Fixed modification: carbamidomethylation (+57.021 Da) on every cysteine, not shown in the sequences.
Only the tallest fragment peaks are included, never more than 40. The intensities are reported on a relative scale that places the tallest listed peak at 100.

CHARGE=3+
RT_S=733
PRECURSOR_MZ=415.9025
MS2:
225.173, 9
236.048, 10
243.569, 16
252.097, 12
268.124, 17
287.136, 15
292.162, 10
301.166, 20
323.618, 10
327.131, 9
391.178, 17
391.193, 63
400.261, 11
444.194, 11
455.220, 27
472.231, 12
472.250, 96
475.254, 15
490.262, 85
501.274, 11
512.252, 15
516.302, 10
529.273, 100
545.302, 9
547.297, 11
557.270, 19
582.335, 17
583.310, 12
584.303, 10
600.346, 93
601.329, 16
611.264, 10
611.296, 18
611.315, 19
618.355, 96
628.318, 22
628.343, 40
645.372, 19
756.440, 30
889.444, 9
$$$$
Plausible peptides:
1) RISDGVKVSER (0.99)
Calculated mass: 1244.6837 Da; Intensity explained: 70%; Cleavages seen: 6 of 10; Protein match: Elongation factor P (efp, B8H1A0); Protein positions: 44-54; Order not fixed by the main ion series: I2-D4, S9-R11
Fragment annotation: y3 = 391.193; y4 = 490.262; y5 = 618.355; y10 2+ = 545.302; b4 = 472.250; b5 = 529.273; b6 = 628.343; b7 = 756.440; y2-NH3 = 287.136; y5-H2O = 600.346; y5-NH3 = 601.329; y5-NH3 2+ = 301.166; b4-NH3 = 455.220; b5-NH3 = 512.252; b6-NH3 = 611.315; a5 = 501.274

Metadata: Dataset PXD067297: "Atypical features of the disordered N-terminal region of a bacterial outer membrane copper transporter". Taxon: Caulobacter vibrioides NA1000. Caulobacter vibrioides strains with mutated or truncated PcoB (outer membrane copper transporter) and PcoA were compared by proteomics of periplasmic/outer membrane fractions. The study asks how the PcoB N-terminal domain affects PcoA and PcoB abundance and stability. Sample details: strain: NA1000; medium: PYE. Cleavage enzyme: trypsin. Instrument of acquisition: timsTOF Pro.